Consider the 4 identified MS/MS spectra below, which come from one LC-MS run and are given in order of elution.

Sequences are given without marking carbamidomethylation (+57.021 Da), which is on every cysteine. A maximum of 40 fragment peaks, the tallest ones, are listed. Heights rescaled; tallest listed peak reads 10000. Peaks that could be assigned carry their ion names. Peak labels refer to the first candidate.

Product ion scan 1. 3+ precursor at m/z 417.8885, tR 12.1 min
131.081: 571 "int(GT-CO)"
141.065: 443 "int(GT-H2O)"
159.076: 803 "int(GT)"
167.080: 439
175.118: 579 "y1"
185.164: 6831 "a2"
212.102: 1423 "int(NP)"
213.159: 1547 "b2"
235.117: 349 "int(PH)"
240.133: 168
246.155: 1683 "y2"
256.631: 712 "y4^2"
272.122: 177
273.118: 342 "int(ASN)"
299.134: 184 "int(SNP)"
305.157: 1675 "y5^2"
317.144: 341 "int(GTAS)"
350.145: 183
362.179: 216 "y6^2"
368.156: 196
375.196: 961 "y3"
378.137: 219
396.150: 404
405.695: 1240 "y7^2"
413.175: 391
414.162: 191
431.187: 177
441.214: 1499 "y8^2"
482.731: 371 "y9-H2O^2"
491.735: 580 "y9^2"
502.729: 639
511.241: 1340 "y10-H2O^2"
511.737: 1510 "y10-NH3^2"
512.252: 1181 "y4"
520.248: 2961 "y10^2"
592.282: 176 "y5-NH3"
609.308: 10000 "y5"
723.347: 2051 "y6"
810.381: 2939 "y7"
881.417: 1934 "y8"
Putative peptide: LVGTASNPHEAR
Chance of being right: 0.90

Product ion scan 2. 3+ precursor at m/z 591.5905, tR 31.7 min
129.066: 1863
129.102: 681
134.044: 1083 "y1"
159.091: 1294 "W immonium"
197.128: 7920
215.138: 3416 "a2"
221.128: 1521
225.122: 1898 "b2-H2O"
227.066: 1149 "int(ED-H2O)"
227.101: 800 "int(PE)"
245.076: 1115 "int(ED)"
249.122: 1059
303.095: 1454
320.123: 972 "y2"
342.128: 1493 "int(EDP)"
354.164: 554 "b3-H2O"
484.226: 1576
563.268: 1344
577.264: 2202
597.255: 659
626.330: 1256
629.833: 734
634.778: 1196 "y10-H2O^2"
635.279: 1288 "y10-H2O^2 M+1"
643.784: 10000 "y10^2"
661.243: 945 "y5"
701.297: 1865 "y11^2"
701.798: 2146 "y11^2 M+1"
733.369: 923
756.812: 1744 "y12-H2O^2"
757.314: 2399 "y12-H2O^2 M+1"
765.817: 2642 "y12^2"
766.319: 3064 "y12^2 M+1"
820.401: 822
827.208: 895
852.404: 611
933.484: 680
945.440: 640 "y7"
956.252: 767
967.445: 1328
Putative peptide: EIEDPEDRKPEDWD
Chance of being right: 0.99

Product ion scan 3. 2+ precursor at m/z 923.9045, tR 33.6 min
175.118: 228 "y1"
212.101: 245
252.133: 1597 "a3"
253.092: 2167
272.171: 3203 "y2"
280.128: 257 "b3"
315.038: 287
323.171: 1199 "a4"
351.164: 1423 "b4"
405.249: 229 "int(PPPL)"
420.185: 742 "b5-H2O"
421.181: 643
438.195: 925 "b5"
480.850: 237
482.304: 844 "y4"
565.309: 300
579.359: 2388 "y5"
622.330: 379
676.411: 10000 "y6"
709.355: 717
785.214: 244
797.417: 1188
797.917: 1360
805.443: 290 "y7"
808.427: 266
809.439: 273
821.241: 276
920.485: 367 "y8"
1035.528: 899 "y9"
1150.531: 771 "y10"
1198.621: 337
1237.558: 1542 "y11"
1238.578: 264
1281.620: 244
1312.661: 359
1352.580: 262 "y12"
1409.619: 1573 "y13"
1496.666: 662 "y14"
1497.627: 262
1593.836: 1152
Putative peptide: [Gln->pyro-Glu]-QPAASGDSDDDEPPPLPR
Chance of being right: 0.99

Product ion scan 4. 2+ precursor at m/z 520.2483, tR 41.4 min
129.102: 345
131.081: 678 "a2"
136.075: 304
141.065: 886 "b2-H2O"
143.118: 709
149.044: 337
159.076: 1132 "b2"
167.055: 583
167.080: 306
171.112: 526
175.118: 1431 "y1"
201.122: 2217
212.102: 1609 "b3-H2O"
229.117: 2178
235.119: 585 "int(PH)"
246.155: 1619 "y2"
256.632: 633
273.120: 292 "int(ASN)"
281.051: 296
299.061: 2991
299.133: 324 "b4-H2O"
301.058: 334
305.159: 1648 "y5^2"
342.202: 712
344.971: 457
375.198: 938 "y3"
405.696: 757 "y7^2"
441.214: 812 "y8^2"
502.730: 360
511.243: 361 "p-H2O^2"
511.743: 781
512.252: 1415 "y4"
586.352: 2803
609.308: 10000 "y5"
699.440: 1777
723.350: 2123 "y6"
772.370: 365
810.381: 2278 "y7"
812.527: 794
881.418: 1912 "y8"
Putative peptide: GTASNPHEAR
Chance of being right: 0.99

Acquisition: In terms of species, the sample is from Homo sapiens. Peptide fragmentation: HCD.